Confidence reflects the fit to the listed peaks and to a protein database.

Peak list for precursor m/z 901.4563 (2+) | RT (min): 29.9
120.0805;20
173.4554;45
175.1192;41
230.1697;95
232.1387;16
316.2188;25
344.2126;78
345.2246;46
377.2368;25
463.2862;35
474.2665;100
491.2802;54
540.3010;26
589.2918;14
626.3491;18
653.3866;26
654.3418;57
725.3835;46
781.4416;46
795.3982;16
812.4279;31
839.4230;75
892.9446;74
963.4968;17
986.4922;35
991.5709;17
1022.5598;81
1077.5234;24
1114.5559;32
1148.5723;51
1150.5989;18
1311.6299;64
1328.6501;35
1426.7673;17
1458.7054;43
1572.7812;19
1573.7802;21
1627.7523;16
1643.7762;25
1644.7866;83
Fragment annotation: 175.1192: y1, 232.1387: y2, 345.2246: y3, 474.2665: y4, 589.2918: y5, 963.4968: y8, 1077.5234: y9, 1148.5723: y10, 1311.6299: y11, 1458.7054: y12, 344.2126: b1, 491.2802: b2, 654.3418: b3, 725.3835: b4, 839.4230: b5, 986.4922: b6, 1114.5559: b7, 1328.6501: b9, 316.2188: a1, 463.2862: a2, 626.3491: a3, 892.9446: parent-NH3++, 120.0805: imm F, 230.1697: cleaved tag
Candidate: (tmt)-NFYANFQVDEIGR (prob. 99%)
Calculated monoisotopic mass: 1800.8998 Da; Cleavages seen: 12 of 12; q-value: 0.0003
Likely interfering peptide: (tmt)-FYLQPLPPTEAAAR, charge 2, m/z 902.00; its peaks: 540.3010: b2, 653.3866: b3, 781.4416: b4, 812.4279: y8, 1022.5598: y10, 1426.7673: y13

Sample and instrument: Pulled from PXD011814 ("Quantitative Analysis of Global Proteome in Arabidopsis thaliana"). The sample comes from Arabidopsis thaliana. The sample: material: seedling. enzyme=trypsin. Instrument = Q Exactive; fragmentation = HCD.